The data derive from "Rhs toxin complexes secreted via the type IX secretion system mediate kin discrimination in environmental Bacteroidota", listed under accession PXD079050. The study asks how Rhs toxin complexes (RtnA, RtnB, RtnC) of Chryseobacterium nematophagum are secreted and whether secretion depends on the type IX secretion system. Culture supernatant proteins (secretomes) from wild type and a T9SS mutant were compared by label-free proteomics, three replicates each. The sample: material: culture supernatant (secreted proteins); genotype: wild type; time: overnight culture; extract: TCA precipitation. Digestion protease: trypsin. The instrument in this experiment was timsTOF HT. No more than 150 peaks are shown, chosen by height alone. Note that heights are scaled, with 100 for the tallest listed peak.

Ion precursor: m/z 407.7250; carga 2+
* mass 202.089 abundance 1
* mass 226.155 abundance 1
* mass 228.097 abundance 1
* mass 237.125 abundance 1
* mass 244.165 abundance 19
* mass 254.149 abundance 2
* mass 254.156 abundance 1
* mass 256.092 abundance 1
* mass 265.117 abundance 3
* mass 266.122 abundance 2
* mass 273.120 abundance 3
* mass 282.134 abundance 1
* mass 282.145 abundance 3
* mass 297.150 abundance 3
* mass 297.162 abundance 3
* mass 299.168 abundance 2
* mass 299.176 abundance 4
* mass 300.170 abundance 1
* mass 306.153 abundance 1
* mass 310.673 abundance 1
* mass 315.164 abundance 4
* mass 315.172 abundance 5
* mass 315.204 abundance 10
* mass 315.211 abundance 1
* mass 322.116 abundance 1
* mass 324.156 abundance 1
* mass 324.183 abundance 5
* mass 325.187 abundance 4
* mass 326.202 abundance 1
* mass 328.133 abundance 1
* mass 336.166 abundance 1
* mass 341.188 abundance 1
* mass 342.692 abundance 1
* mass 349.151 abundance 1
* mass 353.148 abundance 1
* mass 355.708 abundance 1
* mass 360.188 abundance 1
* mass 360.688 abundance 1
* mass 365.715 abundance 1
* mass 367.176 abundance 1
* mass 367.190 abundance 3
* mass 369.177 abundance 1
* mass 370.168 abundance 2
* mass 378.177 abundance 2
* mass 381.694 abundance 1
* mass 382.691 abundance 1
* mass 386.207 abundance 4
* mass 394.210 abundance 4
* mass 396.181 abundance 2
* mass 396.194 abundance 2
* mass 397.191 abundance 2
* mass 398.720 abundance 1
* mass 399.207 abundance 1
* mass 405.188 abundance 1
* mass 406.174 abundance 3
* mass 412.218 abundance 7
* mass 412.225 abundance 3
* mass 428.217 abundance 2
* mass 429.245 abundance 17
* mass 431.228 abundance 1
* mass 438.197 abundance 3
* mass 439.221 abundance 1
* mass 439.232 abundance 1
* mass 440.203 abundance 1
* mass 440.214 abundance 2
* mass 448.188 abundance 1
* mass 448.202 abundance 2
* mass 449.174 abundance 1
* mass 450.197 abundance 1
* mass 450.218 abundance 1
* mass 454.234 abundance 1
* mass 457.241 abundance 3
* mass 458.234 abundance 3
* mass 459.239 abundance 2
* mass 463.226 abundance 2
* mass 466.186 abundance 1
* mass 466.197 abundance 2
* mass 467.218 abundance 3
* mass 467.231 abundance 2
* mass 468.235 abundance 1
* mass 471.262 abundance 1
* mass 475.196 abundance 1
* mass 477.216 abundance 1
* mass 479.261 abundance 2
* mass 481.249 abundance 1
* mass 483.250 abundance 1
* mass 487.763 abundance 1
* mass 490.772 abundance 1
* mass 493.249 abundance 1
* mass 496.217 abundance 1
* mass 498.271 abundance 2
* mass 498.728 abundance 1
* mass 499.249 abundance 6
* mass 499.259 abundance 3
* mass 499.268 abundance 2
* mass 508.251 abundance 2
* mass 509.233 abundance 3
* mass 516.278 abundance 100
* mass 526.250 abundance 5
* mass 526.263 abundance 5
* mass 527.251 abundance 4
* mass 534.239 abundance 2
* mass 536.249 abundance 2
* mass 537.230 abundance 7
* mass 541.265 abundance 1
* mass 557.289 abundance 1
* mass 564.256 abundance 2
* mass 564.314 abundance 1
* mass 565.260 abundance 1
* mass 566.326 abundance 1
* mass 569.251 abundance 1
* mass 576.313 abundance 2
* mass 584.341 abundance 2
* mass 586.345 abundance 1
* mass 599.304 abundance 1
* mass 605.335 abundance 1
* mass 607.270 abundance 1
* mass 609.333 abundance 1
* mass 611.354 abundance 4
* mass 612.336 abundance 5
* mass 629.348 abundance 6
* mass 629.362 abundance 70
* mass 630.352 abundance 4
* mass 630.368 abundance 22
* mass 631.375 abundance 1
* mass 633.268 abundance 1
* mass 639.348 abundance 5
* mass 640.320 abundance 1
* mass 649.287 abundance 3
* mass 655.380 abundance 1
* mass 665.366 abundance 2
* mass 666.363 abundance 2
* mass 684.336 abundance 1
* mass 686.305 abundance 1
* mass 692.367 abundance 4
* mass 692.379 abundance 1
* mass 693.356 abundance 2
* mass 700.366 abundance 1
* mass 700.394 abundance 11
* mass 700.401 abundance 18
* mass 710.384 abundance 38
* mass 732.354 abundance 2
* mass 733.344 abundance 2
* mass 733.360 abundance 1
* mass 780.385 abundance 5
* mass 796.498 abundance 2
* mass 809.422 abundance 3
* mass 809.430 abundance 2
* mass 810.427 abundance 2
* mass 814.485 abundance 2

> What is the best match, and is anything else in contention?
  NALSNAPK - almost certain, 99%

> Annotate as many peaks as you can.
244.17 = y2, 315.20 = y3, 429.25 = y4, 516.28 = y5, 629.36 = y6, 700.40 = y7, 299.17 = b3, 386.21 = b4, 226.16 = y2-H2O, 412.22 = y4-NH3, 498.27 = y5-H2O, 499.25 = y5-NH3, 611.35 = y6-H2O, 612.34 = y6-NH3, 282.15 = b3-NH3, 369.18 = b4-NH3, 398.72 = parent-H2O++, 399.21 = parent-NH3++, 273.12 = internal-SNA, 315.16 = internal-LSN, 300.17 = b3 M+1, 630.37 = y6 M+1, 631.38 = y6 M+2

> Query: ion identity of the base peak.
m/z 516.278 represents y5, namely the last 5 residues (SNAPK), charge 1+.

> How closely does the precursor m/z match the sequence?
Calculation gives m/z 407.7245, hence an error of +1.2 ppm.

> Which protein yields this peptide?
T9SS C-terminal target domain-containing protein (D1632_11050, A0A3M7LD22), residues 58 to 65; the same sequence is also encoded elsewhere (other genes: 1).

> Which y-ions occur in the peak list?
y2, y3, y4, y5, y6 and y7.